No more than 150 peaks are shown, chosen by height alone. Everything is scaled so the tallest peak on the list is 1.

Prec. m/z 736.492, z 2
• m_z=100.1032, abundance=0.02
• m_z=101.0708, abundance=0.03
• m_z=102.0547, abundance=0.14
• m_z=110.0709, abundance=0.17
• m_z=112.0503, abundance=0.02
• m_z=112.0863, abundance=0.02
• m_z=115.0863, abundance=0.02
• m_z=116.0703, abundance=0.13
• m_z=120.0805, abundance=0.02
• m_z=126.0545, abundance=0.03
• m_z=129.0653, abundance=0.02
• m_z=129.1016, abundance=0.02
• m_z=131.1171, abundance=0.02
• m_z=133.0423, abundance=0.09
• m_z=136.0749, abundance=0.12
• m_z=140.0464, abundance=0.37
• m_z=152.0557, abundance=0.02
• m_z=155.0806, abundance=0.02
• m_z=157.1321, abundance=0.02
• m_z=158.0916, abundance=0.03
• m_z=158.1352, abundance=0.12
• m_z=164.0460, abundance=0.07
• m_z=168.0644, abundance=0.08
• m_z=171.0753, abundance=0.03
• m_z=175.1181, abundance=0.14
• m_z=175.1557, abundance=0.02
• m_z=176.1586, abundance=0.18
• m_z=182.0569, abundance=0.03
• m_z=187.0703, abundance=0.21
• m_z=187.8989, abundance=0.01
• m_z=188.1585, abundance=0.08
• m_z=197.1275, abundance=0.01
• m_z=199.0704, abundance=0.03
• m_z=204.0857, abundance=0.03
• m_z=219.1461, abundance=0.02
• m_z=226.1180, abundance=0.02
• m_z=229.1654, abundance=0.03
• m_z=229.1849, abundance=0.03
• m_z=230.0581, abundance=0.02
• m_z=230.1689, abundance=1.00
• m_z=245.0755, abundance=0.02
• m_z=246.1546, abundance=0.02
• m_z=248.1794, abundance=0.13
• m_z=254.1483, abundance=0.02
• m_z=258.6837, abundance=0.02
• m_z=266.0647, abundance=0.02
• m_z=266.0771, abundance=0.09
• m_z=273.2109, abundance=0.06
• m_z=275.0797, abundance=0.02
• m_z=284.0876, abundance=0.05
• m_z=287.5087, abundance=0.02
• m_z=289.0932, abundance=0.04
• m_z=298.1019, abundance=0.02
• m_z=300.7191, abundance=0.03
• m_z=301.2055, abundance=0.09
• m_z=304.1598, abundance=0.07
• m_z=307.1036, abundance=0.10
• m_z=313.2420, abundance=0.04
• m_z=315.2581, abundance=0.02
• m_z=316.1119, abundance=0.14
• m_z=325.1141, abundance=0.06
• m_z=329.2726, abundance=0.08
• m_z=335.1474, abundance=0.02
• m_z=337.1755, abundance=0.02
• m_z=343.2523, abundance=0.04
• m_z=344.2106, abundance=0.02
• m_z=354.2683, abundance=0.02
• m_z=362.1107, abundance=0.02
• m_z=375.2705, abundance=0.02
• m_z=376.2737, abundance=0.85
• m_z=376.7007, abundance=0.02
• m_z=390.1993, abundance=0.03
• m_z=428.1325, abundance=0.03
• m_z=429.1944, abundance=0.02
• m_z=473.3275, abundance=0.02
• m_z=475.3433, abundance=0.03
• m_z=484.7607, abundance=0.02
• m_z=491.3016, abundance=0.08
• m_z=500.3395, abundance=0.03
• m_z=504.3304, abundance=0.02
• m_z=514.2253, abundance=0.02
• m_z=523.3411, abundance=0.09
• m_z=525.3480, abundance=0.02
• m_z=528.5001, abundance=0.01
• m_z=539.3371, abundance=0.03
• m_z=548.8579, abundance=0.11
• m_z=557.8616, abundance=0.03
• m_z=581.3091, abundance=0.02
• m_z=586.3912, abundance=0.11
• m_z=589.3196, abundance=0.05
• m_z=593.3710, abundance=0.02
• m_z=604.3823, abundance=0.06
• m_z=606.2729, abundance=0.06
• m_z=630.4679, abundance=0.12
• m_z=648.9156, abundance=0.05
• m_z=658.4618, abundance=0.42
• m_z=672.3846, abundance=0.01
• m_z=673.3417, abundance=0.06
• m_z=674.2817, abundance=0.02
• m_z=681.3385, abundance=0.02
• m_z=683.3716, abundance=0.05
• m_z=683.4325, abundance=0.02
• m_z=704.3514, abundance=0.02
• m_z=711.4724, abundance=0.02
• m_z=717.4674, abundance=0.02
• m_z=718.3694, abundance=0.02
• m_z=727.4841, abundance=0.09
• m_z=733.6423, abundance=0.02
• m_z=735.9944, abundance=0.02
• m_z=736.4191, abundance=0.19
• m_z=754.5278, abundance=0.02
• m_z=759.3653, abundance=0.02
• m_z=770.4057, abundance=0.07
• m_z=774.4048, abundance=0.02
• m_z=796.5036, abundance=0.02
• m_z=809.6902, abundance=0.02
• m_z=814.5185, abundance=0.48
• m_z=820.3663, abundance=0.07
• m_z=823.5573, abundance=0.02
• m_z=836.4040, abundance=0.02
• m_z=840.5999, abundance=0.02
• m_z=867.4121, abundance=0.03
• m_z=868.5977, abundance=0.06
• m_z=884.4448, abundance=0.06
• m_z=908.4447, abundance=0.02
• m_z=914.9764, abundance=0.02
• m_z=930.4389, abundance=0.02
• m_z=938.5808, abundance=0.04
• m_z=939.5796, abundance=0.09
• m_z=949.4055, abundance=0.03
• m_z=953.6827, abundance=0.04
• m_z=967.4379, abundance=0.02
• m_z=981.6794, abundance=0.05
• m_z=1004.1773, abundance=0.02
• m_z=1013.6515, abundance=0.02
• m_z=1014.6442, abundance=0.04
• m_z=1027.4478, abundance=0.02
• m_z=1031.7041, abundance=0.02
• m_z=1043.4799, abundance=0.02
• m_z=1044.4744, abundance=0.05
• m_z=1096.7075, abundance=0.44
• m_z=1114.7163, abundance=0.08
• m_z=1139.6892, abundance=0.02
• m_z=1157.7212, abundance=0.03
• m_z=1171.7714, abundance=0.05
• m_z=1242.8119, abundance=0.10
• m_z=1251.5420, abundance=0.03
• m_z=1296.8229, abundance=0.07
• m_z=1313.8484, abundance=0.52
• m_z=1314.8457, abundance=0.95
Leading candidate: [TMT6plex]-AK[TMT6plex]PLLDK[TMT6plex] (confidence 90%)
Mods: a TMT 6/10/11-plex tag on the N-terminus, a TMT 6/10/11-plex tag on K2 and a TMT 6/10/11-plex tag on K7 | Chemical formula: C60[13C]12H125N12[15N]3O16 | Theoretical neutral mass: 1470.9742 Da | Intensity explained: 36% | Bonds covered: 6 of 6 | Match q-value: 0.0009 | Protein: VWFA domain-containing protein (NEMVEDRAFT_v1g207953, A7S7E3) | Location: 1184-1190 | Taxon: Nematostella vectensis
Peak identities: cleaved tag 230.1689, a1 273.2109, b1 301.2055, y1 376.2737, y2 491.3016, b6²⁺ 548.8579, y6²⁺ 586.3912, y3 604.3823, a2 630.4679, b2 658.4618, y4 717.4674, parent-H2O²⁺ 727.4841, y5-H2O 796.5036, y5 814.5185, a4 840.5999, b4 868.5977, a5 953.6827, b5 981.6794, b6 1096.7075, y6 1171.7714

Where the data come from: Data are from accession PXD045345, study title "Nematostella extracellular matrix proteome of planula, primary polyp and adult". Taxonomy: Nematostella vectensis. Peptides were produced with trypsin as the protease. Spectra from Q Exactive.